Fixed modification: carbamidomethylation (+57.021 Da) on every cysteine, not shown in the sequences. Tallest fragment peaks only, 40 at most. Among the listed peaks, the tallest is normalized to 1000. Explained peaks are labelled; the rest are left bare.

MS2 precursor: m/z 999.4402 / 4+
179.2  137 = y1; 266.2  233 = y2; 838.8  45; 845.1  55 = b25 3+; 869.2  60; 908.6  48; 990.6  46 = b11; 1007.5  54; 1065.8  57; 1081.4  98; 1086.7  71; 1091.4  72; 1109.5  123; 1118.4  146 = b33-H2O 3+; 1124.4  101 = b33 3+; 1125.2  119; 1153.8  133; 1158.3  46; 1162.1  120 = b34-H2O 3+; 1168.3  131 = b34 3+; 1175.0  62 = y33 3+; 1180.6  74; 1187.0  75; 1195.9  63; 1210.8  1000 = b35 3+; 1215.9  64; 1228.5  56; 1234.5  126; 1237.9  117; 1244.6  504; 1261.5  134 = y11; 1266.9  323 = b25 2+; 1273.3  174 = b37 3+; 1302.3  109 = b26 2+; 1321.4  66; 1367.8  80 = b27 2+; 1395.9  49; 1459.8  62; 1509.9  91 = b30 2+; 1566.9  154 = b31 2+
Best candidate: TASLTSAGSVDGSRPRACTHSESSEAMGQVNHTMEVSC, probability 0.90
PTMs: only the fixed ones | Formula: C156H256N52O63S4 | Monoisotopic mass: 3993.7310 Da | Precursor mass error: +0.2 ppm | Explained intensity: 59% | Bonds covered: 12 of 37 | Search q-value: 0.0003 | Measured neutral mass: 3993.732 Da | Order not shown by the fragments: T1-T5, S6-D11, G12-E25, G28-V30, H32-T33

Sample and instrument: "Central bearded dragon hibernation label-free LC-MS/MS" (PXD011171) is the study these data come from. Sampled organism(s): Pogona vitticeps. Proteins were subjected to digestion with trypsin. The mass spectrometer used for acquisition was Orbitrap Fusion Lumos. Fragment masses are of low resolution, good to about 0.5 m/z.